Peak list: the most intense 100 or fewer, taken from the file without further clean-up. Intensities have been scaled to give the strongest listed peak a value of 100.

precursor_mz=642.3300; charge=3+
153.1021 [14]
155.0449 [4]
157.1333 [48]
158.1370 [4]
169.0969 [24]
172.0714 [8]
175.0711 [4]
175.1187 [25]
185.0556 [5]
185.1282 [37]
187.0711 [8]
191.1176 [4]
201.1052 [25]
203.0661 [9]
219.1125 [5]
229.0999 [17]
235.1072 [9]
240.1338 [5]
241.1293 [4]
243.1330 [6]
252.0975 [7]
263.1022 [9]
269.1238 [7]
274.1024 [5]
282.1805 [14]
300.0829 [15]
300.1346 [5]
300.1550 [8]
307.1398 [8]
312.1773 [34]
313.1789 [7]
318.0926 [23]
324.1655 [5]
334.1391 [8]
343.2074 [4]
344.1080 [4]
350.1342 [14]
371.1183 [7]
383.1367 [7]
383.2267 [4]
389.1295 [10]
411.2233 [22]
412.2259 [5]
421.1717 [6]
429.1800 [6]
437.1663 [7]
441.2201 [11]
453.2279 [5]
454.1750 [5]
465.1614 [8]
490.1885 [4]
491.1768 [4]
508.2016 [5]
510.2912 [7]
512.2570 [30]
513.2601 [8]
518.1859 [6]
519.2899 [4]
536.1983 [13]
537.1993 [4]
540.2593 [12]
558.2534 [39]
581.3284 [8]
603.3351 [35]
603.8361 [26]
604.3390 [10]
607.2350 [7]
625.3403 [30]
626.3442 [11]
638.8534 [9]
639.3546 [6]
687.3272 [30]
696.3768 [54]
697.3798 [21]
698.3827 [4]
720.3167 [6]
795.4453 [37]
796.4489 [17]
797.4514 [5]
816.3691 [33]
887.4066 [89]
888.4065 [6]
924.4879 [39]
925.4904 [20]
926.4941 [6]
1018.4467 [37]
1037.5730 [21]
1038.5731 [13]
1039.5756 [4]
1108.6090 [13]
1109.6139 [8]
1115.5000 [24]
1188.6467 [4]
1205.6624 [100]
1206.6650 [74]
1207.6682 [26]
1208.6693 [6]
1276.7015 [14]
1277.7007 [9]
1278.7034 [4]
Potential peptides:
- IADSDFAPALEVALAEHR: 99%
Mods: none
Molecular formula: C85H133N23O28
Error: -0.5 ppm
Share of listed intensity explained: 70%
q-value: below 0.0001
Observed mass: 1923.968 Da
Labelled peaks:
157.1333 → a2
158.1370 → a2 13C
169.0969 → int AP
175.0711 → int DS-CO
175.1187 → y1
185.0556 → int DS-H2O
185.1282 → b2
187.0711 → int AD
191.1176 → int FA-CO
203.0661 → int DS
219.1125 → int FA
235.1072 → int DF-CO
240.1338 → int APA
243.1330 → int LE
263.1022 → int DF
274.1024 → int ADS
282.1805 → int PAL
300.0829 → int DSD-H2O
300.1550 → b3
312.1773 → y2
313.1789 → y2 13C
318.0926 → int DSD
334.1391 → int DFA
350.1342 → int SDF
389.1295 → int ADSD
411.2233 → int PALE
412.2259 → int PALE 13C
421.1717 → int SDFA
441.2201 → y3
465.1614 → int DSDF
510.2912 → int PALEV
512.2570 → y4
513.2601 → y4 13C
519.2899 → y9²⁺
581.3284 → int PALEVA
603.3351 → y11²⁺
603.8361 → y11²⁺ 13C
604.3390 → y11²⁺ 13C2
625.3403 → y5
626.3442 → y5 13C
638.8534 → y12²⁺
639.3546 → y12²⁺ 13C
696.3768 → y6
697.3798 → y6 13C
698.3827 → y6 13C2
720.3167 → b7
795.4453 → y7
796.4489 → y7 13C
797.4514 → y7 13C2
924.4879 → y8
925.4904 → y8 13C
926.4941 → y8 13C2
1037.5730 → y9
1038.5731 → y9 13C
1039.5756 → y9 13C2
1108.6090 → y10
1109.6139 → y10 13C
1205.6624 → y11
1206.6650 → y11 13C
1207.6682 → y11 13C2
1208.6693 → y11 13C3
1276.7015 → y12
1277.7007 → y12 13C
1278.7034 → y12 13C2

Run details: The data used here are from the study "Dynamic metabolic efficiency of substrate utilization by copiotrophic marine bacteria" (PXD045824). Organisms in this study: Alteromonas macleodii and Ruegeria pomeroyi DSS-3. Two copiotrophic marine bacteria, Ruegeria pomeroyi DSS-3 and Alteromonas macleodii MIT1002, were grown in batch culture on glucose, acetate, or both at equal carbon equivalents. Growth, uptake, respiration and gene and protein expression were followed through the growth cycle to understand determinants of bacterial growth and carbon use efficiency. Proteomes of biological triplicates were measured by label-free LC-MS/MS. The sample: strain: DSS-3; material: cells; medium: acetate. Digestion of the proteins employed trypsin. Run on Orbitrap Fusion.